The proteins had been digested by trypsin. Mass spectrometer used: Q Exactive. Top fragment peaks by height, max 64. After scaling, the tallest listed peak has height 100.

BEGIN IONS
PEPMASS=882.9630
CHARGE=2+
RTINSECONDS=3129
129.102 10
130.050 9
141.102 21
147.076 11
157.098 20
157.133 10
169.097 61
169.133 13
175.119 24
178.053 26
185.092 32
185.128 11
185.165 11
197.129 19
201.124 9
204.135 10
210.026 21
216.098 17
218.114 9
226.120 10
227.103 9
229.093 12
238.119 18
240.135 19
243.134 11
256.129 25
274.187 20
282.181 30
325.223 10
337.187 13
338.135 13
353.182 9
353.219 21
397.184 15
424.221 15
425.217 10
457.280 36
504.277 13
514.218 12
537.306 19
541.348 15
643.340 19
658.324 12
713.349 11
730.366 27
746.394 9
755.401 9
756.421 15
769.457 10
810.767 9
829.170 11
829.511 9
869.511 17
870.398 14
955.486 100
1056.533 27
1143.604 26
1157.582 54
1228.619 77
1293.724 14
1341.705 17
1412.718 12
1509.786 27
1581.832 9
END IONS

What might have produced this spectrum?
SPAPAIATTPQPETEVR
How sure: 99%

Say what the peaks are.
141.10 is internal-PA-CO; 157.10 is a2; 157.13 is internal-AI-CO; 169.10 is internal-PA; 175.12 is y1; 185.09 is b2; 185.13 is internal-AI; 226.12 is internal-PQ; 227.10 is internal-PE; 238.12 is b3-H2O; 240.14 is internal-APA; 256.13 is b3; 274.19 is y2; 282.18 is internal-PAI; 337.19 is internal-PAPA; 353.18 is b4; 353.22 is internal-APAI; 424.22 is b5; 504.28 is y4; 537.31 is b6; 713.35 is y6-NH3; 730.37 is y6; 746.39 is y14-H2O 2+; 755.40 is y14 2+; 955.49 is y8; 1056.53 is y9; 1157.58 is y10; 1228.62 is y11; 1341.71 is y12; 1509.79 is y14